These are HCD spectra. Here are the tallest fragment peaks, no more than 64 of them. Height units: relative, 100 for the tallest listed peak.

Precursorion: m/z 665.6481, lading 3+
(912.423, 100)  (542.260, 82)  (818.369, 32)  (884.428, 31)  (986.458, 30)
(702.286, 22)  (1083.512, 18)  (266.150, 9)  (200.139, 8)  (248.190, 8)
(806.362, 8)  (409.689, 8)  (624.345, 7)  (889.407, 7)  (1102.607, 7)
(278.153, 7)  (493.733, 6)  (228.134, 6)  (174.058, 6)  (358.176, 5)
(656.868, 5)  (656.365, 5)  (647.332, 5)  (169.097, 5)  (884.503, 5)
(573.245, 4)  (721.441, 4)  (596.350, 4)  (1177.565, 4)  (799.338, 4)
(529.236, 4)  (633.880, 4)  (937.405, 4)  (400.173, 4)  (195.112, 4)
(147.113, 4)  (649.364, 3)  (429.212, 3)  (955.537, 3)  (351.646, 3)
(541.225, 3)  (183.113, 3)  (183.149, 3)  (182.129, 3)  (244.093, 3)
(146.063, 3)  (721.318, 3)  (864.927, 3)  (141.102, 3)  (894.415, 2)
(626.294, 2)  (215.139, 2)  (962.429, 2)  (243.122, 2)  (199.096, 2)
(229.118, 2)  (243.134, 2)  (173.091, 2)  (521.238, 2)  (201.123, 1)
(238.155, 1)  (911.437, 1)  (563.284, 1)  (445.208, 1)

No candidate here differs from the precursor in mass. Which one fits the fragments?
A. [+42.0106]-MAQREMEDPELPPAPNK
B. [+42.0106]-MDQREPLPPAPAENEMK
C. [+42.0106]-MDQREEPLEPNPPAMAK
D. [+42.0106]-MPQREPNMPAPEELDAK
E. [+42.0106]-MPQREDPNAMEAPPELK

B, namely [+42.0106]-MDQREPLPPAPAENEMK. Matching the b and y ions to the spectrum gives 3 for A, 22 for B, 9 for C, 4 for D and 5 for E.

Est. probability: 99%
Interpreted peaks: PA-CO internal 141.102 | a1 146.063 | y1 147.113 | PA internal 169.097 | b1 174.058 | PP internal 195.112 | DQ internal 244.093 | PPA internal 266.150 | y2 278.153 | b5 2+ 351.646 | b6 2+ 400.173 | y7 2+ 409.689 | y8 2+ 445.208 | y9 2+ 493.733 | y4 521.238 | DQRE internal 529.236 | PAENE internal 541.225 | y10 2+ 542.260 | PPAPAE internal 563.284 | b4 573.245 | y12 2+ 647.332 | b5 702.286 | y6 721.318 | b6 799.338 | y7 818.369 | a7 884.428 | y8 889.407 | b7-H2O 894.415 | y16 2+ 911.437 | b7 912.423 | y9 986.458 | y10 1083.512 | b10 1177.565